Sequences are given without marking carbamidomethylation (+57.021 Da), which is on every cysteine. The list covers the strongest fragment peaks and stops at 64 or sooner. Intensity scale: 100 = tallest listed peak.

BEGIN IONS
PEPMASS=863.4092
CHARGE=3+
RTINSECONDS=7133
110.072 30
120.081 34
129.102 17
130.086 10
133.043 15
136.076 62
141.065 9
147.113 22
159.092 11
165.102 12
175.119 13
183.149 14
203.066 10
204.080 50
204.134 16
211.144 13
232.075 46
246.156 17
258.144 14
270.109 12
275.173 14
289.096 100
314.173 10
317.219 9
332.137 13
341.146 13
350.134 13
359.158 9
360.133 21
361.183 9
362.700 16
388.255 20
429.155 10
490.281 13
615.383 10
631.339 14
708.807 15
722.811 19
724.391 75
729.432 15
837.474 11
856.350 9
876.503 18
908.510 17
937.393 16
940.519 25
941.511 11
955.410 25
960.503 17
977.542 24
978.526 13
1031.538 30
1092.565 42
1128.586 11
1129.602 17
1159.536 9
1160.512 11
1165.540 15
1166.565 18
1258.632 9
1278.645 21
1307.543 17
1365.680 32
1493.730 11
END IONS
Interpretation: SDDSPLSHSYAFHVATEIGGAELGK - 90%
Molecular formula: C113H170N30O40; Calculated monoisotopic mass: 2587.2191 Da; Precursor error: -5.1 ppm; Matched intensity: 25%; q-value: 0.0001; Protein match: Dolichyl-diphosphooligosaccharide--protein glycosyltransferase subunit 2 (DPMN_069810, A0A9D3YZQ2); Residues: 152-176; Stretches of unproven order: S1-D2, D3-S4, P5-F12, V14-I18, G19-E22
Ion assignments: 110.072: imm. H; 120.081: imm. F; 129.102: y1-H2O; 130.086: y1-NH3; 136.076: imm. Y; 147.113: y1; 203.066: b2; 204.134: y2; 314.173: int(AEL); 317.219: y3; 631.339: y7; 722.811: b13++; 1092.565: y21++; 1307.543: b12

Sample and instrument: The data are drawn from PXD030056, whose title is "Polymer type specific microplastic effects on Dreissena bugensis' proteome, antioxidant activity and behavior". The sample comes from Dreissena rostriformis bugensis. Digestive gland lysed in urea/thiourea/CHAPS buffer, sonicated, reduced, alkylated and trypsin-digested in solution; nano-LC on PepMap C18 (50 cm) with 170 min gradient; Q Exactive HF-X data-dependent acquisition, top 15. Conditions of this sample: material: digestive gland. The protease here was trypsin. Spectra were acquired on Q Exactive HF-X.